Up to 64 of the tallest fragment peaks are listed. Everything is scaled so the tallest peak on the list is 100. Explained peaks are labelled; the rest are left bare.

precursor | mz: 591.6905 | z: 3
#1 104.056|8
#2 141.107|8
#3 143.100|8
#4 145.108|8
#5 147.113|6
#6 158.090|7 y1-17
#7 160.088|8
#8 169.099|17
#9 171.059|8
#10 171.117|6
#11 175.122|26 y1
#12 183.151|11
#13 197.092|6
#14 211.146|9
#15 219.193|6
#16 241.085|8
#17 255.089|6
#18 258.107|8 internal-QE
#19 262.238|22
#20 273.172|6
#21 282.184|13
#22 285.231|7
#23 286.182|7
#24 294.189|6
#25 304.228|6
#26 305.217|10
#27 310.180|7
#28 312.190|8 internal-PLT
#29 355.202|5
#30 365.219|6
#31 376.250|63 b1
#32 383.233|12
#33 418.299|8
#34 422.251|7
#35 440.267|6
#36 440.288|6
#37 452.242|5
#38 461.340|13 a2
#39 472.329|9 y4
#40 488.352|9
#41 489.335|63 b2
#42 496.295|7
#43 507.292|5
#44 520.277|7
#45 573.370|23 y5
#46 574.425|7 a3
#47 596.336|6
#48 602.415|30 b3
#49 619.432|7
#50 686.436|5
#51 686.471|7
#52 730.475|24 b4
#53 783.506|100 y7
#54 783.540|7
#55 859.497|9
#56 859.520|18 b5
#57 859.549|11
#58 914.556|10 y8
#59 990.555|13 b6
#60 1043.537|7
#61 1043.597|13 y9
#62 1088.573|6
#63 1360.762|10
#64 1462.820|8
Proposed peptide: (itraq8)-ALLQEMPLTALLR
Confidence: firm
Not ruled out: none close
Calculated monoisotopic mass: 1772.0537 Da | Mass error: -2.3 ppm | Explained intensity: 54% | Backbone bonds with an ion: 9 of 12 | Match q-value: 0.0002 | Protein match: RNA-binding protein Ro60 (RO60, O08848) | Protein positions: 271-283 | Species: Mus musculus | Order not fixed by the main ion series: P7-L8, A10-L12

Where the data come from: Biological source: Mus musculus. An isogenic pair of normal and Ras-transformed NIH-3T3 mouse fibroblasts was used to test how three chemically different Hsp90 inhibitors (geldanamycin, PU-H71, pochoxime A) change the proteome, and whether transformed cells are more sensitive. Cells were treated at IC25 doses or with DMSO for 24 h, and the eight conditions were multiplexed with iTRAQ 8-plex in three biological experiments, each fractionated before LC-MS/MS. Conditions of this sample: material: cultured fibroblast cells; time: 24 h treatment; medium: DMEM with 10% fetal bovine serum; mixed in run: normal NIH-3T3 and Ras-transformed NIH-3T3 cells treated with vehicle (DMSO), geldanamycin, PU-H71 or pochoxime A. Protein digestion was performed with trypsin. What were the spectra measured on? TripleTOF 5600.